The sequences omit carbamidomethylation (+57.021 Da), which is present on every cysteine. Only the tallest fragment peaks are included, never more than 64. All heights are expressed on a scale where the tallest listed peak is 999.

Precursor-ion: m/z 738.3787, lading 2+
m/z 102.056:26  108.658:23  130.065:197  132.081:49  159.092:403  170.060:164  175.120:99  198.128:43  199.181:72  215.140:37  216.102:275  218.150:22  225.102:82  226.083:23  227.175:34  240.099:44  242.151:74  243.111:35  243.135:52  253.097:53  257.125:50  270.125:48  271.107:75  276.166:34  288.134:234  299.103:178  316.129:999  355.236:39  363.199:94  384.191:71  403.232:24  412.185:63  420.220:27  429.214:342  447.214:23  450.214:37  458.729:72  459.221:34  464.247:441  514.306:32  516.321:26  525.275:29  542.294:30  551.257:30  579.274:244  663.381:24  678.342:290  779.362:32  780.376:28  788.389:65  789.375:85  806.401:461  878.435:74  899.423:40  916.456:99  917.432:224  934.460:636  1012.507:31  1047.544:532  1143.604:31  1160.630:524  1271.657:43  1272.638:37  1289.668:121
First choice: WELLQQVN(+0.98)TSTR, probability 0.99
Calculated mass: 1474.7416 Da
Error: +0.8 ppm
Matched intensity: 78%
Precursor neutral mass: 1474.743 Da
Stretches of unproven order: none
Matched peaks:
- y1, 175.120
- y2, 276.166
- y3, 363.199
- y4, 464.247
- y5, 579.274
- y6, 678.342
- y7, 806.401
- y8, 934.460
- y9, 1047.544
- y10, 1160.630
- y11, 1289.668
- b2, 316.129
- b3, 429.214
- b4, 542.294
- b8, 1012.507
- y7-H2O, 788.389
- y7-NH3, 789.375
- y8-H2O, 916.456
- y8-NH3, 917.432
- y8-H2O(2+), 458.729
- y8-NH3(2+), 459.221
- y10-NH3, 1143.604
- y11-H2O, 1271.657
- y11-NH3, 1272.638
- a2, 288.134
- a4, 514.306
- internal LL-CO, 199.181
- internal EL-CO, 215.140
- internal LL, 227.175
- internal LQ, 242.151
- internal EL, 243.135
- internal QQ, 257.125
- internal LLQ, 355.236
- imm E, 102.056
- imm W, 159.092

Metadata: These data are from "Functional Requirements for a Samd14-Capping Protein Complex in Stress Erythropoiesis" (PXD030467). Sample details: organism: Mus musculus; material: G1E-ΔEnh cells, anti-HA pulldown. Measured on Q Exactive.